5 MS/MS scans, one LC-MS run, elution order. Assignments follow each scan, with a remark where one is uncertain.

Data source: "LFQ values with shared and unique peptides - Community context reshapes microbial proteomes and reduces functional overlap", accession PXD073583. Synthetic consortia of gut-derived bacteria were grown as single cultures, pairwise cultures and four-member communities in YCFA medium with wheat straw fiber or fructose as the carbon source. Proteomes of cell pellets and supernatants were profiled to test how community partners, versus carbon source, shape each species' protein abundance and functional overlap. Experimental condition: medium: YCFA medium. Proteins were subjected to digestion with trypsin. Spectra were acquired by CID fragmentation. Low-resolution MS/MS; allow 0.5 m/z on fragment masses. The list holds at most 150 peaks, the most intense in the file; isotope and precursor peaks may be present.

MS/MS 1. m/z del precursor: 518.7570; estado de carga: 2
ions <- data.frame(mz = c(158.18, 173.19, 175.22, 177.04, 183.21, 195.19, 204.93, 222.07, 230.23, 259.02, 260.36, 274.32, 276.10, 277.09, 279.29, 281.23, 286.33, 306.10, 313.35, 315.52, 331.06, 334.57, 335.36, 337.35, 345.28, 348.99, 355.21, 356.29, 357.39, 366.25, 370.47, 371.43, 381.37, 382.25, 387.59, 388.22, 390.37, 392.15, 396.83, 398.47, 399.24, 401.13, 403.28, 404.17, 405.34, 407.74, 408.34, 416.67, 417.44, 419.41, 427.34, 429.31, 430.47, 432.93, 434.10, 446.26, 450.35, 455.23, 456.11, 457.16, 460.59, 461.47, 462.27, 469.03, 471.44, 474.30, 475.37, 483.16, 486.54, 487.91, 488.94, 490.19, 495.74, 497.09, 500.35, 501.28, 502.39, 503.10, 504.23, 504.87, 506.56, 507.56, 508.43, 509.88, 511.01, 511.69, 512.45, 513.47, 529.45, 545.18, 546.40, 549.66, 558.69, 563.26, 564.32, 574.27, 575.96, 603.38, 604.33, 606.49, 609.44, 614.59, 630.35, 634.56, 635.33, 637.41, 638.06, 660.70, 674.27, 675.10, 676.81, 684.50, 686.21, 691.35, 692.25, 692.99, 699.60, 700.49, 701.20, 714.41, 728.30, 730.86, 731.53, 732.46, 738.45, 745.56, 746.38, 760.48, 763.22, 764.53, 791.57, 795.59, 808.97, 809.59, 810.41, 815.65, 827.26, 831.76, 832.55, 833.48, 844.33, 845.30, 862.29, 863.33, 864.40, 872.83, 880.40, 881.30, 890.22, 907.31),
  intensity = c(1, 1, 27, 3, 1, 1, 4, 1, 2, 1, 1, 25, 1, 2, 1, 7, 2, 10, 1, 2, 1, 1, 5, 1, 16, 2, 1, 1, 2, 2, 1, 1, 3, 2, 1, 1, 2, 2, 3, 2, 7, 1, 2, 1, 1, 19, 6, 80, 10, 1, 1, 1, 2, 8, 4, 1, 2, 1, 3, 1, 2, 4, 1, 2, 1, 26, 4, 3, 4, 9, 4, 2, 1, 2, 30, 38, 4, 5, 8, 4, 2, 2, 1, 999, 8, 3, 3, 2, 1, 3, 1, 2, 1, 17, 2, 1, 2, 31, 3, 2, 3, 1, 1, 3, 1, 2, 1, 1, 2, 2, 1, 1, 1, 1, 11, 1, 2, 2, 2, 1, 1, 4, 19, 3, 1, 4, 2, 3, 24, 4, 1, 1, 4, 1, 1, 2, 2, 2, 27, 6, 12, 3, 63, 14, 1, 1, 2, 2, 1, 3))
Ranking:
1. SSIQM(ox)EAVR (fairly high)
Error: -2.4 ppm
Explained intensity: 67%
Taxon: Marvinbryantia formatexigens
Order taken from the database: S1-Q4, E6-A7, V8-R9
Ions assigned: y(2) at 274.32, b(4) at 416.67, y(4) at 474.30, y(4)+i at 475.37, prec-H2O^2 at 509.88, y(5)-H2O at 603.38, y(5)-H2O+i at 604.33, b(7) at 763.22

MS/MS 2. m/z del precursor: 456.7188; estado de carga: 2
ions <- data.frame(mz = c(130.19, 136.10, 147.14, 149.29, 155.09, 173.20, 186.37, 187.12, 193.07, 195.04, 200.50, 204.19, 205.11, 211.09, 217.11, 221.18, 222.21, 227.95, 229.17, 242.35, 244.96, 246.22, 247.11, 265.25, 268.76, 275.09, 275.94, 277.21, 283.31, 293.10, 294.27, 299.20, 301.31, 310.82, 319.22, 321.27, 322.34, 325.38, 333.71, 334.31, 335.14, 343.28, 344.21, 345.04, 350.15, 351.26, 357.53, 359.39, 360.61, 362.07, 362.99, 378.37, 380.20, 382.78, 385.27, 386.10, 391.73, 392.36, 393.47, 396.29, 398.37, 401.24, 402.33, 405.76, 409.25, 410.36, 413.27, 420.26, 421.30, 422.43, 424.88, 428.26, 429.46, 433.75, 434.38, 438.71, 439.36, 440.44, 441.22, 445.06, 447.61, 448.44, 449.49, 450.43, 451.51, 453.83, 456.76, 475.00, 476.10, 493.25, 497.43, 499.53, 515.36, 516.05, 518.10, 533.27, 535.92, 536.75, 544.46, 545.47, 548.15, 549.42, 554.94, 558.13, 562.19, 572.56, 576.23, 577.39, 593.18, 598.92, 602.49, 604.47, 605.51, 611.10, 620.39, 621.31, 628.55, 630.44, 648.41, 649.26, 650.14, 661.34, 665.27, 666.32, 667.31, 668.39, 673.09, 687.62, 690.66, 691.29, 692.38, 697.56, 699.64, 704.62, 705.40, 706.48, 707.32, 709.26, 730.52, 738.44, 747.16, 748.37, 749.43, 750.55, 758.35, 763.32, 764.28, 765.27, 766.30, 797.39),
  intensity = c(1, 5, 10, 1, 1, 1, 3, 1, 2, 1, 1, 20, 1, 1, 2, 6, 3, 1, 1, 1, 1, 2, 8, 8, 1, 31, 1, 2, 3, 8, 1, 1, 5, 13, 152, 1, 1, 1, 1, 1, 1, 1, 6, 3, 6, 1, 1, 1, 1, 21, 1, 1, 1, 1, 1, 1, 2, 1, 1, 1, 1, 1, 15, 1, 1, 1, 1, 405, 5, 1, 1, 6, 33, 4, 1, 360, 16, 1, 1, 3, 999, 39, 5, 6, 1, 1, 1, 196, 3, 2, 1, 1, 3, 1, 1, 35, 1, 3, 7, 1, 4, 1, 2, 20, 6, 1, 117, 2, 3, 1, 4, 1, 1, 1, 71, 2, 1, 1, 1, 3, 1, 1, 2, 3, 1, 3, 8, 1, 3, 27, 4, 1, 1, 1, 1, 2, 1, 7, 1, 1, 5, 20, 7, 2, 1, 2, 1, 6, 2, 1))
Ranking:
1. EYSLTDGK (high)
Error: -0.6 ppm
Explained intensity: 66%
Taxon: Butyrivibrio fibrisolvens
Order taken from the database: E1-Y2, D6-K8
Ions assigned: b(2)-H2O at 275.09, y(3) at 319.22, b(3)-H2O at 362.07, b(3)-H2O+i at 362.99, y(4) at 420.26, y(4)+i at 421.30, prec-H2O^2 at 447.61, y(5) at 533.27, b(5)-H2O at 576.23, b(5)-H2O+i at 577.39, y(6) at 620.39, y(6)+i at 621.31, b(6)-H2O at 691.29, b(6)-H2O+i at 692.38, b(7)-H2O at 748.37, b(7)-H2O+i at 749.43

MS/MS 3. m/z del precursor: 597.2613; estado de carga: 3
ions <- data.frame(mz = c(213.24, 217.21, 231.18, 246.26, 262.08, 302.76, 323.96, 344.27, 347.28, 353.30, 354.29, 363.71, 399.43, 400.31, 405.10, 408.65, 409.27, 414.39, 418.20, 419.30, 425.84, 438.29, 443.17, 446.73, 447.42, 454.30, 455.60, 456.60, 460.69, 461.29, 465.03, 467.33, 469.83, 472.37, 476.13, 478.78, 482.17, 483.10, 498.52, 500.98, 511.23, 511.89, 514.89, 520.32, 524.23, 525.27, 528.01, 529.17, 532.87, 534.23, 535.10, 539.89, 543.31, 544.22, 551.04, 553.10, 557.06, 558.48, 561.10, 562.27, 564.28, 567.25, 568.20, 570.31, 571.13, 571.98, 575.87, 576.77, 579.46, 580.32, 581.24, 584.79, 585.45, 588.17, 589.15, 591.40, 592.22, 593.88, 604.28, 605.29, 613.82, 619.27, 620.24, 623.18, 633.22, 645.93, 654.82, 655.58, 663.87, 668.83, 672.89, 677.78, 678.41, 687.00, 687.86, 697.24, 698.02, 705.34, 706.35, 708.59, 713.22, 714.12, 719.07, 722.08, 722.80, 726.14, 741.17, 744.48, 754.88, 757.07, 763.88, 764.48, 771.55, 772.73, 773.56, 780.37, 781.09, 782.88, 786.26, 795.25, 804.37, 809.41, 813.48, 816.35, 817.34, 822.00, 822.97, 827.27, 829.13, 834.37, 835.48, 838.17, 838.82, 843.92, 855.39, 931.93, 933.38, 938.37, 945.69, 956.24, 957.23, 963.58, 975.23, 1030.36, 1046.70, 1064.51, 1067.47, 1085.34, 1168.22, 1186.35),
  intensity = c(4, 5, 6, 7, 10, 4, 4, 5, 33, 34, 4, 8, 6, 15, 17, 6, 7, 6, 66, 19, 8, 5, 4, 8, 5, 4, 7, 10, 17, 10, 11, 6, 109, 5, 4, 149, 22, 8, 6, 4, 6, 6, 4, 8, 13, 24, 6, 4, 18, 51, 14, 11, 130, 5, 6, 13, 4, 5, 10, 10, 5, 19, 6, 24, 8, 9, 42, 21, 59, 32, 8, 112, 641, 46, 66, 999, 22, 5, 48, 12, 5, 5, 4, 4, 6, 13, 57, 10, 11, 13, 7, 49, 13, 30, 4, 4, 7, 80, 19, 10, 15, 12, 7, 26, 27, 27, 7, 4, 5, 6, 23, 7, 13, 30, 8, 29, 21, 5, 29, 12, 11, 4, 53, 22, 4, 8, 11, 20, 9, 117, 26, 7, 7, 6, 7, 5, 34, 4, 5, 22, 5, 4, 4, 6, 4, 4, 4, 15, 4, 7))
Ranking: unidentified

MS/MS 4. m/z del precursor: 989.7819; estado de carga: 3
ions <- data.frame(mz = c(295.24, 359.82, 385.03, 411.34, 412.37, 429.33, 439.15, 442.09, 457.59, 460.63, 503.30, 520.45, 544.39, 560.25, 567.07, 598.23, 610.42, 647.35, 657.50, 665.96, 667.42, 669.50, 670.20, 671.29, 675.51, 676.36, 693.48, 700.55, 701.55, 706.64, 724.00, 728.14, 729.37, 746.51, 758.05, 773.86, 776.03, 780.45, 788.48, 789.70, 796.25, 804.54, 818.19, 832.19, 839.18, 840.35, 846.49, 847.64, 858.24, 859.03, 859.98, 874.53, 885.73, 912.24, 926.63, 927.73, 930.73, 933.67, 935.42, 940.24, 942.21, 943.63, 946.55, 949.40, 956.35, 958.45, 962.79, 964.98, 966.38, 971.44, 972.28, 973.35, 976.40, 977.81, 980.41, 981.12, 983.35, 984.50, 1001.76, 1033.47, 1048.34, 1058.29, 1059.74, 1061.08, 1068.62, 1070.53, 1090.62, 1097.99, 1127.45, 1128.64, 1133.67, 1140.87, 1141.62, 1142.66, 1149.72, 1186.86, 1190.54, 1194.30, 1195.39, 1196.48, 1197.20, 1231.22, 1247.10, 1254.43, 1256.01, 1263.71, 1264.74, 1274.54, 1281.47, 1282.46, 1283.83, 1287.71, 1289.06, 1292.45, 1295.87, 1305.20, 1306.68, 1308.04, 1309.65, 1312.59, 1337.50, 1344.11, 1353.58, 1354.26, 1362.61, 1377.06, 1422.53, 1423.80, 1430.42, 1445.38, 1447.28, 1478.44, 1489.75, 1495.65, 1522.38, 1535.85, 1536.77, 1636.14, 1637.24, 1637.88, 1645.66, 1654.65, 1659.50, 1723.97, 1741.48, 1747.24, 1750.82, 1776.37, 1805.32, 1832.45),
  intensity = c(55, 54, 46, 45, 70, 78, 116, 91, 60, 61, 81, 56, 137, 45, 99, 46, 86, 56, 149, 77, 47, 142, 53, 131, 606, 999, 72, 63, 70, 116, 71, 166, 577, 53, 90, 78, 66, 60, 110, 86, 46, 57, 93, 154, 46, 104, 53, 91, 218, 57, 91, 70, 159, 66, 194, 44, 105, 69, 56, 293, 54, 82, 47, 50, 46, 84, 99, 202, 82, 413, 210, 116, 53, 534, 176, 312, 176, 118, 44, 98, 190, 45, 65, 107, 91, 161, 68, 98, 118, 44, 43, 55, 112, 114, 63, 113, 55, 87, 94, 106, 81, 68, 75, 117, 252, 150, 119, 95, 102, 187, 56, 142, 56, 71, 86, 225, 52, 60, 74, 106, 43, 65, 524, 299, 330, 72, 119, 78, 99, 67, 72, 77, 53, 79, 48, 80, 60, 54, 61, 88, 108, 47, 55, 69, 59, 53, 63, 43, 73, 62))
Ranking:
1. YMFGADGAAVSGFFTDPATGATYYFDPK (fairly high)
Error: +4.4 ppm
Explained intensity: 16%
Taxon: Butyrivibrio fibrisolvens
Order taken from the database: Y1-M2, G4-V10, T15-T22, Y24-F25, P27-K28
Ions assigned: b(2) at 295.24, b(3) at 442.09, y(5) at 669.50, y(14)^2 at 773.86, y(6) at 832.19, y(15)^2 at 847.64, y(17)^2 at 949.40, b(10) at 983.35, b(10)+i at 984.50, b(22)^2 at 1068.62, b(11) at 1070.53, b(12) at 1127.45, b(12)+i at 1128.64, y(25)^2 at 1263.71, b(13) at 1274.54, b(25)^2 at 1305.20, y(12)-H2O at 1312.59, b(26)-H2O^2 at 1353.58, b(26)^2 at 1362.61

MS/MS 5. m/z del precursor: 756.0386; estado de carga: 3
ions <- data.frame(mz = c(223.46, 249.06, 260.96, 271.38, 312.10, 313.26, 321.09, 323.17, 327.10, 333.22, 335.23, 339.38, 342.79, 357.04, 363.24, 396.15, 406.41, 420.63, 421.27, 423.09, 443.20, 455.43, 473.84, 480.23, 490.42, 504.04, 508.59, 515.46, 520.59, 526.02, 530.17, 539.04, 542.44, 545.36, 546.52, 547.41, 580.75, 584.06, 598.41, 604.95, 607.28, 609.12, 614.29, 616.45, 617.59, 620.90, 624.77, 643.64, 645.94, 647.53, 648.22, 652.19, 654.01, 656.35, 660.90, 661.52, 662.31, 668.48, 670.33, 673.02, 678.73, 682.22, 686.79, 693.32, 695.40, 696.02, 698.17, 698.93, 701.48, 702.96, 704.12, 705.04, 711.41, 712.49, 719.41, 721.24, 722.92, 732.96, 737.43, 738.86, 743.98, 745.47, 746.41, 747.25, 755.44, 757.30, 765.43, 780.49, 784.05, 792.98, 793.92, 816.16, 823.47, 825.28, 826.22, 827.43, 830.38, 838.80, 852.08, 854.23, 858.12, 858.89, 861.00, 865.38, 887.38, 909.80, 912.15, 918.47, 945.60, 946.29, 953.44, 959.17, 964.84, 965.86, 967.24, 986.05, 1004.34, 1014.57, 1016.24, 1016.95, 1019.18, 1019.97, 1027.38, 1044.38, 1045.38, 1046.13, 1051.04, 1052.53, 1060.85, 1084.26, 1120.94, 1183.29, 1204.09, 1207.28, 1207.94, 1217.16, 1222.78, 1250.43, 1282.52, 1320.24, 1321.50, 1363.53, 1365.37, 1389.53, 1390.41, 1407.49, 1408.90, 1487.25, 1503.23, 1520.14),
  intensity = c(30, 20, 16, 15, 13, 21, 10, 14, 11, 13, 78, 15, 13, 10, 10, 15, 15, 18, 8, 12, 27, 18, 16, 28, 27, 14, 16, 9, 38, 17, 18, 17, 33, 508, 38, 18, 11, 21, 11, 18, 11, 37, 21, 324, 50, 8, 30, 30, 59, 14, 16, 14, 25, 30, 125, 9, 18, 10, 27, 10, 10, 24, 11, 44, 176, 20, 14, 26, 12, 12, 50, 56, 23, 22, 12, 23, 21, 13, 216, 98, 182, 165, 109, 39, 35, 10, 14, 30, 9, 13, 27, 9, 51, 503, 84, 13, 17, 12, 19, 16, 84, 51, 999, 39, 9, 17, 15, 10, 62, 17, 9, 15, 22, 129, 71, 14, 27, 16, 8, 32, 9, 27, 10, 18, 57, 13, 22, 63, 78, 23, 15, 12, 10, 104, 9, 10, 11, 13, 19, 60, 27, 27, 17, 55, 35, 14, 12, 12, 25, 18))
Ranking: unidentified